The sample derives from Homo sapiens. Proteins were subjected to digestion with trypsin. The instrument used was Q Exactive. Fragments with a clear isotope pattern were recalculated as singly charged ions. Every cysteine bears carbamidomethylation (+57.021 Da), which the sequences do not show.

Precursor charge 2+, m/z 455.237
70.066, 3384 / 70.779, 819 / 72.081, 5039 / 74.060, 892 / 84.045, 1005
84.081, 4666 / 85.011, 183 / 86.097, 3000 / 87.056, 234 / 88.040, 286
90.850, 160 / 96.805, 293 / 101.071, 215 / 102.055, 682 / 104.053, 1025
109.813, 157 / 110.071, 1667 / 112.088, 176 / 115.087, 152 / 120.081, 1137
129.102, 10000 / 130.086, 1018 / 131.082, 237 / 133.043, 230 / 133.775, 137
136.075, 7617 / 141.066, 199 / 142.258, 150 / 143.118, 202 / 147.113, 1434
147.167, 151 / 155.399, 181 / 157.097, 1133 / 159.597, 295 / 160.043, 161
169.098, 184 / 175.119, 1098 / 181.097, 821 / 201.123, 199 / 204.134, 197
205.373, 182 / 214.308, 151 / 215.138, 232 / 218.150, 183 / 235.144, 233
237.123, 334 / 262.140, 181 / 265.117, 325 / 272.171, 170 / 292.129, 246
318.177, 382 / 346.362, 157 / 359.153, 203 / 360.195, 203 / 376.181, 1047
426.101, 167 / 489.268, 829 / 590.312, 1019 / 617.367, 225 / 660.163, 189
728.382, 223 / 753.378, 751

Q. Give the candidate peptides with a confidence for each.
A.
- GVYTLNDK | 99%

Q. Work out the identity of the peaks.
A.
147.113 y(1)
262.140 y(2)
376.181 y(3)
489.268 y(4)
590.312 y(5)
753.378 y(6)
157.097 b(2)
130.086 y(1)-NH3
359.153 y(3)-NH3
129.102 a(2)
215.138 TL internal
237.123 YT-CO internal
265.117 YT internal
72.081 imm. V
74.060 imm. T
84.081 imm. K-NH3
86.097 imm. L/I
87.056 imm. N
88.040 imm. D
136.075 imm. Y

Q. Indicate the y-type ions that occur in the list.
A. y1, y2, y3, y4, y5 and y6.

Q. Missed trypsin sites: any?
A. The peptide contains none.

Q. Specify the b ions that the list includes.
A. b2.